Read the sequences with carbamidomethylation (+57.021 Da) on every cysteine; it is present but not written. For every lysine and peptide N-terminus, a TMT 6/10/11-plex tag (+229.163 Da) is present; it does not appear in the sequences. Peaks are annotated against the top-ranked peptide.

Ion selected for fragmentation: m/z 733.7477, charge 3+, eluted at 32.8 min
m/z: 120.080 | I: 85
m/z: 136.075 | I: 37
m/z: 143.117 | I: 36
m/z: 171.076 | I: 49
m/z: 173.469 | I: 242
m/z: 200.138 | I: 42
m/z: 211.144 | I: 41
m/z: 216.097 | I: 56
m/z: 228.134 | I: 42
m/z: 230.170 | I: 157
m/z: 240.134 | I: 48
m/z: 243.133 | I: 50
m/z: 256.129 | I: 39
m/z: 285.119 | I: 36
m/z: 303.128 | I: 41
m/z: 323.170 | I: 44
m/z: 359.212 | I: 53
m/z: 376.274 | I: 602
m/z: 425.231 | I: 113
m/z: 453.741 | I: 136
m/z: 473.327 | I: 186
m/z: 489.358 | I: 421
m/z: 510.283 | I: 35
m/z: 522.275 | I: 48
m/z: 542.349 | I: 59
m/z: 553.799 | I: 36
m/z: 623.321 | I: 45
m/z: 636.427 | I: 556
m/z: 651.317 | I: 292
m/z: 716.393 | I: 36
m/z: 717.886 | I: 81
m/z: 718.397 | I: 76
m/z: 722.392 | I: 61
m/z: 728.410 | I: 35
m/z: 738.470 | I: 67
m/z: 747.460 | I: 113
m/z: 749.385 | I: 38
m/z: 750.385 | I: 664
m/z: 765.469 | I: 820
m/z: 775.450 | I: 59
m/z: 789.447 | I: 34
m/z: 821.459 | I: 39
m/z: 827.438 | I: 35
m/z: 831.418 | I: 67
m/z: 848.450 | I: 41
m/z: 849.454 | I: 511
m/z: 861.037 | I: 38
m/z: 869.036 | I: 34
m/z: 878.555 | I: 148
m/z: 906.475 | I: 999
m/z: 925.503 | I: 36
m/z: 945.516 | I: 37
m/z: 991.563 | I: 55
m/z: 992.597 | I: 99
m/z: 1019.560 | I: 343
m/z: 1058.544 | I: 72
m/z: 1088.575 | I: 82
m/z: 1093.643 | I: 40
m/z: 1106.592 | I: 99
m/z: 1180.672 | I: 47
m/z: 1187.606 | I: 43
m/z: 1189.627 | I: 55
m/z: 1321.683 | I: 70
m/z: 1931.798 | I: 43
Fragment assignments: 376.274 y1 +K; 489.358 y2 +L; 636.427 y3 +F; 765.469 y4 +E; 878.555 y5 +I; 992.597 y6 +N; 1093.643 y7 +T; 1180.672 y8 +S; 359.212 b1 +E; 522.275 b2 +Y; 651.317 b3 +E; 750.385 b4 +V; 849.454 b5 +V; 906.475 b6 +G; 1019.560 b7 +L; 1106.592 b8 +S; 1321.683 b10 +TN; 747.460 y4-H2O; 1088.575 b8-H2O; 1189.627 b9-H2O; 623.321 a3; 722.392 a4; 821.459 a5; 991.563 a7; 200.138 internal-NI-CO; 216.097 internal-TN; 228.134 internal-NI; 243.133 internal-IE; 285.119 internal-STN-H2O; 303.128 internal-STN; 120.080 imm(F); 136.075 imm(Y); 230.170 tag ion
Proposed sequence: EYEVVGLSTNIEFLK
Confidence in the match: almost certain
Could also be: none
Modified residues: only the fixed ones
Calculated monoisotopic mass: 2198.2240 Da
Intensity explained: 78%
Bonds covered: 14 of 14
Protein: Acetyl-CoA hydrolase (CTHT_0015140, G0S1X1)
Species: Chaetomium thermophilum

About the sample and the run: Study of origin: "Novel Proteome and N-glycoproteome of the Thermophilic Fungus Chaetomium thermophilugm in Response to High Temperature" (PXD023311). The sample was sourced from Thermochaetoides thermophila. The digesting enzyme was trypsin. The measurements used Q Exactive Plus as the mass spectrometer and HCD for fragmentation.